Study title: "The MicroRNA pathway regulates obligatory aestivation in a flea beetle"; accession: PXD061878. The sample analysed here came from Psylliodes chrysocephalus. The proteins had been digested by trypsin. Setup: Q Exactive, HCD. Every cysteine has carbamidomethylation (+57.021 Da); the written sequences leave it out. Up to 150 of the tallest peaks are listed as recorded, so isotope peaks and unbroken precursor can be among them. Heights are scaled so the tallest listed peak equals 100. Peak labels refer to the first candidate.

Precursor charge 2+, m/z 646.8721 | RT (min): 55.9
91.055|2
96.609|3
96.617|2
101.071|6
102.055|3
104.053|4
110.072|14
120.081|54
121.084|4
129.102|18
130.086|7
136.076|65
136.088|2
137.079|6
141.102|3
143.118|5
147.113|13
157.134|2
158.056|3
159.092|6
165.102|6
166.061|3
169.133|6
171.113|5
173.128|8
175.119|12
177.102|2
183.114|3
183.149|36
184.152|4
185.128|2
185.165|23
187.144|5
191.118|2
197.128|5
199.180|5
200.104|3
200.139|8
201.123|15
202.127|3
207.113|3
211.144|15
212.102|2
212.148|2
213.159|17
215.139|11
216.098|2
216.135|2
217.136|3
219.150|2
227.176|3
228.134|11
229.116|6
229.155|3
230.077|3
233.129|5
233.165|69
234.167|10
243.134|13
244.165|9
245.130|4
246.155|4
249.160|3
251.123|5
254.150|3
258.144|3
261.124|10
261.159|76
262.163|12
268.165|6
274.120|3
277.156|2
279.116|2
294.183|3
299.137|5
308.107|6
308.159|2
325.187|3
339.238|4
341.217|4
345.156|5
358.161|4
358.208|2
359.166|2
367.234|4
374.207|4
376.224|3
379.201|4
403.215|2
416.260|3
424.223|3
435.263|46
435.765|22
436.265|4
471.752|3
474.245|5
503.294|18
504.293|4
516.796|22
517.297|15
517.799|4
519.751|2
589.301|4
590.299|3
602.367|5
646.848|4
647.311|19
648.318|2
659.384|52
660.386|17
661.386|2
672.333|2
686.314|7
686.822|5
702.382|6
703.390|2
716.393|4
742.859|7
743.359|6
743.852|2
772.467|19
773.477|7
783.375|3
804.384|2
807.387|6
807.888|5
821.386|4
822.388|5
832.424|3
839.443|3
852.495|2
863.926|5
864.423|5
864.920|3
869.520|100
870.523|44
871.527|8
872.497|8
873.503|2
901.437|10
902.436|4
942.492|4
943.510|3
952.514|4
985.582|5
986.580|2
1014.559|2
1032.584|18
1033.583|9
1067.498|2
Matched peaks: 120.081 = imm F; 121.084 = imm F+i; 136.076 = imm Y; 137.079 = imm Y+i; 143.118 = internal-IG-CO; 171.113 = internal-IG; 175.119 = y1; 183.149 = internal-PI-CO; 184.152 = internal-PI-CO+i; 211.144 = internal-PI; 212.148 = internal-PI+i; 233.129 = internal-YP-CO; 233.165 = a2; 234.167 = a2+i; 246.155 = y2; 249.160 = internal-LY-CO; 258.144 = internal-VSA; 261.124 = internal-YP; 261.159 = b2; 262.163 = b2+i; 268.165 = internal-PIG; 277.156 = internal-LY; 367.234 = internal-PIGV; 374.207 = internal-LYP; 416.260 = y4; 424.223 = b3; 435.263 = y9^2; 435.765 = y9^2+i; 436.265 = y9^2+2i; 503.294 = y5; 504.293 = y5+i; 516.796 = y10^2; 517.297 = y10^2+i; 517.799 = y10^2+2i; 602.367 = y6; 659.384 = y7; 660.386 = y7+i; 661.386 = y7+2i; 772.467 = y8; 773.477 = y8+i; 852.495 = y9-NH3; 869.520 = y9; 870.523 = y9+i; 871.527 = y9+2i; 1032.584 = y10; 1033.583 = y10+i
Potential peptides: {"FLYPIGVSAVAR": "confident, 99%"}
Modified residues: none; Monoisotopic mass: 1291.7289 Da; Intensity explained: 62%; Cleavages seen: 9 of 11; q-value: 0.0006; Source protein: formyltetrahydrofolate dehydrogenase (PSYICH_LOCUS9566, A0A9P0CWH4); Residues: 241-252; Organism: Psylliodes chrysocephalus